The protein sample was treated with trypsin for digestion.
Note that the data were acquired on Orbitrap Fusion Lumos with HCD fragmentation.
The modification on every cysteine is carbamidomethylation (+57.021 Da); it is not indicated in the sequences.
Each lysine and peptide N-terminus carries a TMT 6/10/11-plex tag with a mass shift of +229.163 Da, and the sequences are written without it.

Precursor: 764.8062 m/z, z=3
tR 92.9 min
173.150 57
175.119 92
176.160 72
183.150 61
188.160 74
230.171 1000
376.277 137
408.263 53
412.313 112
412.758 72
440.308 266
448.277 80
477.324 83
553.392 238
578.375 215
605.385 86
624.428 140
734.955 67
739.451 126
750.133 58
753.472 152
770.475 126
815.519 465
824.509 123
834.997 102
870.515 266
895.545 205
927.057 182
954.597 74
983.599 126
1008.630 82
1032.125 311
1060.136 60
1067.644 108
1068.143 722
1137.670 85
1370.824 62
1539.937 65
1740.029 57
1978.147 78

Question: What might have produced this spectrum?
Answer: {"PLLAEAAIEALRPIQTK": "99%"}

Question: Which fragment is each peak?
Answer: y1 376.277; y2 477.324; y3 605.385; y5 815.519; y5^2 408.263; y8^2 578.375; y11^2 734.955; y12 1539.937; y12^2 770.475; y13^2 834.997; y14 1740.029; y14^2 870.515; y15^2 927.057; y16^2 983.599; b2 440.308; b3 553.392; b4 624.428; b5 753.472; b6 824.509; b7 895.545; b8 1008.630; b9 1137.670; b12^2 739.451; y6-17 954.597; a2 412.313; cleaved tag 230.171

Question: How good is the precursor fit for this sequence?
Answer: Compared with the calculated m/z (764.8067), the error amounts to -0.6 ppm.

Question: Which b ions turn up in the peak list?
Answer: b2, b3, b4, b5, b6, b7, b8, b9 and b12.

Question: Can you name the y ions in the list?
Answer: y1, y2, y3, y5, y8, y11, y12, y13, y14, y15 and y16.